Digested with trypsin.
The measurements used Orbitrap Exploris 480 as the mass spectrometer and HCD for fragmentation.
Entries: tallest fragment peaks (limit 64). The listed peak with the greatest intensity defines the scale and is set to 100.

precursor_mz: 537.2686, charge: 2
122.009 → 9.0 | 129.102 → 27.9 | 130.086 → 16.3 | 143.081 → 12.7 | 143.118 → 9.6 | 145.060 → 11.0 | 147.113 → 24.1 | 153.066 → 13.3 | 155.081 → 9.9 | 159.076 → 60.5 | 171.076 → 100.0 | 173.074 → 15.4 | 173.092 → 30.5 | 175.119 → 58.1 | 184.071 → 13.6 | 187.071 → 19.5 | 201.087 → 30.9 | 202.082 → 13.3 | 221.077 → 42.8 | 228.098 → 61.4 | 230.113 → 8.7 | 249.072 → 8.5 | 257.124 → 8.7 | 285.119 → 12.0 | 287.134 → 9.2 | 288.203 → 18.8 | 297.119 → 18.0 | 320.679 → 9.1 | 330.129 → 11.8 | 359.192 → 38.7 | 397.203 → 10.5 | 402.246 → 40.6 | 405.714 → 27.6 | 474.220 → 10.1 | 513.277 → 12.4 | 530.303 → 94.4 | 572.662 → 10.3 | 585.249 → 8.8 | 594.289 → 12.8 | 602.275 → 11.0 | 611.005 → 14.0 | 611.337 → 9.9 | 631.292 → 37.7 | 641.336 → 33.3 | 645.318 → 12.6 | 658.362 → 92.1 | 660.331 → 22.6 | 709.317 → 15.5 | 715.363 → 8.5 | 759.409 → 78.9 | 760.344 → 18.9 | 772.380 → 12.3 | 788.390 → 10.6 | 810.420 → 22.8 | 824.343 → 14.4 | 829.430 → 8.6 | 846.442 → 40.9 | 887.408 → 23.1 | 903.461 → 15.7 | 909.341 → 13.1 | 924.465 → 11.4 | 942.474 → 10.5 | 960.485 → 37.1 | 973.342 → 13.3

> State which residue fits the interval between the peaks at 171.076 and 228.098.
Between the peaks lies a gap of 57.022, matching glycine (G), for which the residue mass is 57.021.

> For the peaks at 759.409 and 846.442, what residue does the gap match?
It works out to 87.033, which fits serine (S) (residue mass 87.032).

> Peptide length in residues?
Its length is 10 residues.

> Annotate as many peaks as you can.
175.119 y1 +R, 288.203 y2 +I, 402.246 y3 +N, 530.303 y4 +Q, 658.362 y5 +Q, 759.409 y6 +T, 846.442 y7 +S, 903.461 y8 +G, 960.485 y9 +G, 171.076 b2 +[Acetyl]-AG, 228.098 b3 +G, 513.277 y4-NH3, 641.336 y5-NH3, 942.474 y9-H2O, 153.066 b2-H2O, 297.119 b4-H2O, 143.081 a2, 145.060 internal-GS, 184.071 internal-GGS-H2O, 202.082 internal-GGS, 230.113 internal-TQ, 257.124 internal-QQ

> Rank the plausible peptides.
[Acetyl]-AGGSTQQNIR - very high

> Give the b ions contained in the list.
b2 and b3.